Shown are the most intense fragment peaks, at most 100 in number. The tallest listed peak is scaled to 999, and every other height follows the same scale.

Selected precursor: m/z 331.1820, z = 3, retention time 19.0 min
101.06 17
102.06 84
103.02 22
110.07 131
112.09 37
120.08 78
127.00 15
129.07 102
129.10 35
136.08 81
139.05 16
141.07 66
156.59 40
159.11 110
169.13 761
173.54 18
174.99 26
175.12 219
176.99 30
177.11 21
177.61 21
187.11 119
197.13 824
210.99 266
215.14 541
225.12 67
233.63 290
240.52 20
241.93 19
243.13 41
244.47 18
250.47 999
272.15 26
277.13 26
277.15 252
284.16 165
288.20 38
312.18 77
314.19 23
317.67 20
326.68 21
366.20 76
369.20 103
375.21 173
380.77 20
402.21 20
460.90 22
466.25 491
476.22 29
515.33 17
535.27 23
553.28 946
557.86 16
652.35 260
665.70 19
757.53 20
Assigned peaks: y1 +R = 175.12, y2 +H = 312.18, y2(2+) = 156.59, y3 +G = 369.20, y4 +P = 466.25, y4(2+) = 233.63, y5 +S = 553.28, y5(2+) = 277.15, y6 +V = 652.35, y6(2+) = 326.68, y7(2+) +P = 375.21, y7(3+) = 250.47, b2 +EL = 243.13, y5-H2O = 535.27, y6-H2O(2+) = 317.67, y7-H2O(2+) = 366.20, b2-H2O = 225.12, a1 = 102.06, a2 = 215.14, internal VS-CO = 159.11, internal PV-CO = 169.13, internal VS = 187.11, internal PV = 197.13, internal PVS = 284.16, immonium H = 110.07, immonium R-NH3 = 112.09
Proposed sequence: ELPVSPGHR - 99%
Mods: none
Formula: C43H70N14O13
Bonds covered: 7 of 8
Taxon: Homo sapiens
Neutral mass: 990.524 Da
Residues whose order the peaks leave open: E1-L2

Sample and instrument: The biological source of the sample is Homo sapiens. Proteolysis was carried out with trypsin. Fragment ions were generated by HCD.